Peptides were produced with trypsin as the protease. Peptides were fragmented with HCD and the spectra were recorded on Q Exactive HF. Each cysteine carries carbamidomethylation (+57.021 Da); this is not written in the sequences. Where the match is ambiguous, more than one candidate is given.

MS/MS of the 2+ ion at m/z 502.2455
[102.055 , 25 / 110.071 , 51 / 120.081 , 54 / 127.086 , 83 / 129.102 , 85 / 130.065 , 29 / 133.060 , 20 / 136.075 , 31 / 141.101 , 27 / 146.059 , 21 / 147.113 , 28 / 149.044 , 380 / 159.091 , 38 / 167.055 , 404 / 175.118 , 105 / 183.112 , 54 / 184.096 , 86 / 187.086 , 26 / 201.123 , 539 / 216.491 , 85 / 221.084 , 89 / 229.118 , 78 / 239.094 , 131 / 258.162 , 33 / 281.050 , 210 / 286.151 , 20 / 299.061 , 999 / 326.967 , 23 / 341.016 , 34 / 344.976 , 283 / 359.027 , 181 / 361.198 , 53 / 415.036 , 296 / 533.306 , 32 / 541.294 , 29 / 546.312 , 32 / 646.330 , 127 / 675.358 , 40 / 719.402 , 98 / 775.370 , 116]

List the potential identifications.
DLEGK(+100.02)WR
Assignment confidence: 0.95

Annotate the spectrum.
175.118 y1 | 361.198 y2 | 646.330 y4 | 775.370 y5 | 229.118 b2 | 201.123 a2 | 102.055 imm E | 159.091 imm W

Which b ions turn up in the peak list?
b2.

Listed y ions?
y1, y2, y4 and y5.

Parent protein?
Fatty acid-binding protein 5 (Fabp5, Q05816), residues 6 to 12.